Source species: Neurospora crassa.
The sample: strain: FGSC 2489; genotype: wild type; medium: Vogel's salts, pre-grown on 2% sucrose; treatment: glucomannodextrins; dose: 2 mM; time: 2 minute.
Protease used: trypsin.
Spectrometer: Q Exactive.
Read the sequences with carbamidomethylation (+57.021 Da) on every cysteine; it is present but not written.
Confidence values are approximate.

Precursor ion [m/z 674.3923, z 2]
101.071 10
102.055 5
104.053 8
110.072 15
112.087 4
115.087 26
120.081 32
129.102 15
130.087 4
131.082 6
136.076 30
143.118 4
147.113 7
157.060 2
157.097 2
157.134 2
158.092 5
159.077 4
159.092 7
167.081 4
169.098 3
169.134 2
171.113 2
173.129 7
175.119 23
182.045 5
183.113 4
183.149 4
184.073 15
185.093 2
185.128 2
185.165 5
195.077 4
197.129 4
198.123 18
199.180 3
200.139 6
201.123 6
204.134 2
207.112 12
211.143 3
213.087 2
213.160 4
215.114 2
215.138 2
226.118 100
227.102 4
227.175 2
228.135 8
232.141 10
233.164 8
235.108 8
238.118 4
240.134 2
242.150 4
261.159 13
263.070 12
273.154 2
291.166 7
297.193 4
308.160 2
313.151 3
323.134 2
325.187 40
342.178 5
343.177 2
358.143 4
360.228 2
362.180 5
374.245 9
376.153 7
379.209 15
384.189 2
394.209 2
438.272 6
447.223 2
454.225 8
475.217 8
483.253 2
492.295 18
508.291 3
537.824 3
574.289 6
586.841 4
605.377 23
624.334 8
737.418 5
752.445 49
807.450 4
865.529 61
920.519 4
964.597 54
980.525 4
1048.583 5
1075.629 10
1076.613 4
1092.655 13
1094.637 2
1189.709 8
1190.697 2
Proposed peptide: ASPQVLFLLFGR
Confidence: 0.99
Elemental formula: C65H102N16O15; Calculated monoisotopic mass: 1346.7711 Da; Error: -0.7 ppm; Explained intensity: 46%; Bond coverage: 10 of 11; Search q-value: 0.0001; Taxon: Neurospora crassa
Ions assigned: imm Q = 101.071, imm R-NH3 = 112.087, imm F = 120.081, a2 = 131.082, y1-NH3 = 158.092, b2 = 159.077, y1 = 175.119, y2-NH3 = 215.114, a3 = 228.135, y2 = 232.141, b3-H2O = 238.118, internal SPQ = 313.151, internal PQV = 325.187, internal VLF = 360.228, y3-NH3 = 362.180, internal LFL = 374.245, y3 = 379.209, b4 = 384.189, internal PQVL = 438.272, b5 = 483.253, y4 = 492.295, y10-NH3(2+) = 586.841, y5 = 605.377, y6 = 752.445, y7 = 865.529, y8 = 964.597, y9-NH3 = 1075.629, y9 = 1092.655, y10 = 1189.709